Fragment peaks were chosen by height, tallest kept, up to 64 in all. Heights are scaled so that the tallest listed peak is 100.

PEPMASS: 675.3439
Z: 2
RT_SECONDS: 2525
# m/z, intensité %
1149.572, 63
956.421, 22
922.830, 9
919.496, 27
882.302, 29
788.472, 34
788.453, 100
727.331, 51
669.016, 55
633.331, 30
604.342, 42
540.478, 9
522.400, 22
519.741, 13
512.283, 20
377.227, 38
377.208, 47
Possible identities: {"SIDDMLANITTR": 0.90}
Molecular formula: C55H96N16O21S | Monoisotopic mass: 1348.6657 Da | Matched intensity: 49% | Bond coverage: 5 of 11 | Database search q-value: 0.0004 | Taxon: Chlamydomonas reinhardtii | Observed mass: 1348.673 Da
What each peak is: 377.208: y3, 604.342: y5, 788.453: y7, 919.496: y8, 1149.572: y10, 956.421: b9-NH3

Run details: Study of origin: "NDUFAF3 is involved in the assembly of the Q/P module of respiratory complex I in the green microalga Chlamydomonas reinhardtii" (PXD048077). Sample: Chlamydomonas reinhardtii. The proteins had been digested by trypsin. The experiment used Q Exactive as its mass spectrometer.